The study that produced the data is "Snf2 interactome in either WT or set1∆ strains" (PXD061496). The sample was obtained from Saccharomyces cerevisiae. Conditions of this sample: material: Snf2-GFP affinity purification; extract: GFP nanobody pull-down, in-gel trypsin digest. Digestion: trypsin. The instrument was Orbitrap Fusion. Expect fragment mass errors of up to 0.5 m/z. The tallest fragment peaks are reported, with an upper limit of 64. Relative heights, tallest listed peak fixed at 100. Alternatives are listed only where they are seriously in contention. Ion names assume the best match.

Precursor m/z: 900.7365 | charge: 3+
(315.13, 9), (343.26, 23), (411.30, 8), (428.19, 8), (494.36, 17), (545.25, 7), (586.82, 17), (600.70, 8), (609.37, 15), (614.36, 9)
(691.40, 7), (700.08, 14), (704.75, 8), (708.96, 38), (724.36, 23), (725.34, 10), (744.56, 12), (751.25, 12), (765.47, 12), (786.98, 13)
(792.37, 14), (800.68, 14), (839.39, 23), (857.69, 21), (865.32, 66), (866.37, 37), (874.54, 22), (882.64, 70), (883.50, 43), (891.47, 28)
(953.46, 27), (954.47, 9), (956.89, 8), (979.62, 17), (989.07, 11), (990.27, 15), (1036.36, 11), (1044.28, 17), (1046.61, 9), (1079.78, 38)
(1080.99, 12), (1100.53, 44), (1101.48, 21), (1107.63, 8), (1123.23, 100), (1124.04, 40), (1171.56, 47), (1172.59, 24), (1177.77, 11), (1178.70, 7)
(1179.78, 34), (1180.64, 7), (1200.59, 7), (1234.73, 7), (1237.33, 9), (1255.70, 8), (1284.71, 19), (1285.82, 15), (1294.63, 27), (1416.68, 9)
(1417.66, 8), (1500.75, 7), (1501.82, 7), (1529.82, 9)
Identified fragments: 494.36 y4, 609.37 y5 +D, 724.36 y6 +D, 839.39 y7 +D, 953.46 y8 +N, 1100.53 y9 +M(ox), 1171.56 y10 +A, 1284.71 y11 +L, 1500.75 y13 +TD, 751.25 y13^2, 979.62 y17^2, 1044.28 y18^2 +E, 1079.78 y19^2 +A, 1123.23 y20^2 +S, 1179.78 y21^2 +I, 786.98 y21^3, 1237.33 y22^2 +N(deam), 343.26 b3 +INN(deam), 614.36 b6 +ISA, 1200.59 b11, 600.70 b11^2, 1416.68 b13 +TD, 708.96 b13^2, 1529.82 b14 +L, 765.47 b14^2, 874.54 b16^2 +AM(ox), 989.07 b18^2 +ND, 1046.61 b19^2 +D, 1177.77 b21^2 +DF, 691.40 y12-H2O^2, 315.13 a3, 700.08 b13-H2O^2 or y12^2, 725.34 y6 13C, 954.47 y8 13C, 1101.48 y9 13C, 1172.59 y10 13C, 1285.82 y11 13C, 1417.66 b13 13C, 1501.82 y13 13C
Possible identities: {"INN(deam)ISAEDRADTDLAM(ox)NDDDFLSK": "about even, 55%", "IN(deam)NISAEDRADTDLAM(ox)NDDDFLSK": "about even, 40%"}
The peaks do not settle the modification site.
Protein: Transcription regulatory protein SNF2 (SNF2, P22082)